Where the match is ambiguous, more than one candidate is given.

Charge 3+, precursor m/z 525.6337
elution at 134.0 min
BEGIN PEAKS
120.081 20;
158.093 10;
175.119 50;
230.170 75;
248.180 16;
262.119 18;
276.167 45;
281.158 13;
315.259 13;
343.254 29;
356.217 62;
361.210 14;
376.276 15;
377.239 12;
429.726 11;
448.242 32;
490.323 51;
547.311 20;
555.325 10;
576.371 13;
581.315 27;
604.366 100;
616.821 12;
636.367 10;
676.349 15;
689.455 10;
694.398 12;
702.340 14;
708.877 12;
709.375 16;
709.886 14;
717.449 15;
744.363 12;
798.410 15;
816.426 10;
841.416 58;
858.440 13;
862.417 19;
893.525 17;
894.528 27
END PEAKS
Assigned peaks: 120.081 (imm(F)) | 158.093 (y1-17) | 175.119 (y1) | 230.170 (intact tag) | 262.119 (internal FN) | 276.167 (y2) | 281.158 (y4^2) | 315.259 (a1) | 343.254 (b1) | 429.726 (y7^2) | 490.323 (b2) | 576.371 (a3) | 604.366 (b3) | 616.821 (y10^2) | 689.455 (a4) | 717.449 (b4) | 744.363 (y6-17) | 841.416 (y7-17) | 858.440 (y7)
Suggested sequence: [TMT6plex]-LFNIPAERETR (prob. 0.99)
Calculated mass: 1573.8779 Da | Precursor mass error: +0.8 ppm | Backbone bonds with an ion: 7 of 10 | Protein match: Ubiquitin carboxyl-terminal hydrolase 4 (USP4, Q13107) | Residues the ladder does not order: P5-E7, R8-E9

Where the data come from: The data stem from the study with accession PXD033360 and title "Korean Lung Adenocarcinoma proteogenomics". The sample was prepared from Homo sapiens. The sample: material: lung tissue; clinical group: never-smoker lung adenocarcinoma without EGFR or ALK alteration; extract: tryptic peptides, high-pH reversed-phase fraction, global proteome; fraction: 14. Digestion of the proteins employed trypsin. Acquisition details: instrument Q Exactive, fragmentation HCD.